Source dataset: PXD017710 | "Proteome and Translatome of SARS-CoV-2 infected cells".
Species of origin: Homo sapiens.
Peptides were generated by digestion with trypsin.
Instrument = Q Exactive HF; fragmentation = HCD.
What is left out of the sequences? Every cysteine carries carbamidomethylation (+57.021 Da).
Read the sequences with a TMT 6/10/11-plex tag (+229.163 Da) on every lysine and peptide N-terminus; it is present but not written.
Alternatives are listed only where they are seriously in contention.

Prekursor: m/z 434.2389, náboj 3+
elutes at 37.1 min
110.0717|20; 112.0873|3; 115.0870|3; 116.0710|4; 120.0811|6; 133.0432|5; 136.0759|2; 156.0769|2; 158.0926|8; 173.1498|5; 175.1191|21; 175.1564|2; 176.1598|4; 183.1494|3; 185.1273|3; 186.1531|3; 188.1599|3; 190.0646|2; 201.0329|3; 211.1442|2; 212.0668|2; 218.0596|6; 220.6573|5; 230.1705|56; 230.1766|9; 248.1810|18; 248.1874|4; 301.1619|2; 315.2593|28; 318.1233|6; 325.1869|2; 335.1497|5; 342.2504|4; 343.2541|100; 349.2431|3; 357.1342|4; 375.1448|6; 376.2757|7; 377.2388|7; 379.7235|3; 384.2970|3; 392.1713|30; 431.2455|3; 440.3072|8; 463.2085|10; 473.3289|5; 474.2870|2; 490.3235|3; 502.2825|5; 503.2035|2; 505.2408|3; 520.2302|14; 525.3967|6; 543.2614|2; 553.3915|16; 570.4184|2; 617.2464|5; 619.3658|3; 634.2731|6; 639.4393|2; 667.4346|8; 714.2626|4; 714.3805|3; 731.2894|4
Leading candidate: IPLNNGAGCR [firm]
Error: +2.2 ppm
Explained intensity: 69%
Bonds covered: 9 of 9
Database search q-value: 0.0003
Species: Homo sapiens
Neutral mass: 1299.695 Da
What each peak is: 175.1191 y1 | 335.1497 y2 | 392.1713 y3 | 463.2085 y4 | 520.2302 y5 | 634.2731 y6 | 343.2541 b1 | 440.3072 b2 | 553.3915 b3 | 667.4346 b4 | 158.0926 y1-NH3 | 318.1233 y2-NH3 | 375.1448 y3-NH3 | 503.2035 y5-NH3 | 617.2464 y6-NH3 | 731.2894 y7-NH3 | 315.2593 a1 | 525.3967 a3 | 639.4393 a4 | 183.1494 PL-CO internal | 190.0646 GC-CO internal | 211.1442 PL internal | 218.0596 GC internal | 325.1869 PLN internal | 112.0873 imm R-NH3 | 133.0432 imm C(cam) | 230.1705 tag ion